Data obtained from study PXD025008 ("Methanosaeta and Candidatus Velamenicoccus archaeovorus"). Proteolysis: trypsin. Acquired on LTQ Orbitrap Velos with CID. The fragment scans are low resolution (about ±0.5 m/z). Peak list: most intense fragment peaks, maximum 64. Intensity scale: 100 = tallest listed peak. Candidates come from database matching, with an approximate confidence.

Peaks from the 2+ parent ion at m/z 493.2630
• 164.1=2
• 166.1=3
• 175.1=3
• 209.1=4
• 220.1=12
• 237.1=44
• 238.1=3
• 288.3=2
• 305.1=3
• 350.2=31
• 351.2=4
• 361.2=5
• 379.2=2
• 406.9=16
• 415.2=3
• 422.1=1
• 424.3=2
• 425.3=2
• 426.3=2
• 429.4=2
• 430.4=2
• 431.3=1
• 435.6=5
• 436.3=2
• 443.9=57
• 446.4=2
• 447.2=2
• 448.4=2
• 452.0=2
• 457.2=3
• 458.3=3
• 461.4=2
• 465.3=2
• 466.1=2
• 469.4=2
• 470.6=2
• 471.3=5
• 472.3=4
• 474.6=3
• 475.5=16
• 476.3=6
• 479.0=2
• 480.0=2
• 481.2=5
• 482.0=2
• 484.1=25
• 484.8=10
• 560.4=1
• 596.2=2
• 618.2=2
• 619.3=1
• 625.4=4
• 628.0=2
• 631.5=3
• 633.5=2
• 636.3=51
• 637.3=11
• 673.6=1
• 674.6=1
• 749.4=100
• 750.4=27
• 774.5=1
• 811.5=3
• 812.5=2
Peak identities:
175.1	y1
361.2	y3
636.3	y5
749.4	y6
443.9	y7^2
237.1	b2
350.2	b3
625.4	b5
811.5	b7
471.3	y4-18
618.2	y5-18
220.1	b2-17
209.1	a2
484.1	parent-18^2
351.2	b3 iso1
637.3	y5 iso1
750.4	y6 iso1
Candidate peptides:
- VHIFQGER (prob. 98%)
Chemical formula: C44H68N14O12; Calculated monoisotopic mass: 984.5141 Da; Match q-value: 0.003; Residues the ladder does not order: F4-Q5, G6-E7